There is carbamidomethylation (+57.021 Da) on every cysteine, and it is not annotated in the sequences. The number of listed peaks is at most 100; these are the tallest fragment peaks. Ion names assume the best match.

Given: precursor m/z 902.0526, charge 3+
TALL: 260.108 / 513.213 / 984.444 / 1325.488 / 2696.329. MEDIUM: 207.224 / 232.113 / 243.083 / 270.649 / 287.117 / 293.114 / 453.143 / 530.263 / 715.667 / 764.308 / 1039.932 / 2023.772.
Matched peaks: a2 232.113 | b2 260.108 | y2 287.117 | YE internal 293.114 | CYE internal 453.143 | y4 513.213 | PVGEF internal 530.263 | y6 764.308 | y16(2+) 984.444 | y17-NH3(2+) 1039.932
Suggested sequence: VCYEGQPVGEFICCLQNHPEHM (prob. 0.60)
Observed mass: 2703.136 Da

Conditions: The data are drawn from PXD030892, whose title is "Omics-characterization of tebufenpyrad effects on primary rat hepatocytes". The sample under study is from Rattus norvegicus. The study examines how the pesticide and mitochondrial complex I inhibitor tebufenpyrad affects liver cells using proteomics. Primary rat hepatocytes were exposed for 24 hours to tebufenpyrad or a DMSO solvent control in triplicate, and both cell lysates and culture media (secretome) were analysed. The digest was prepared with trypsin. Acquisition instrument: Q Exactive.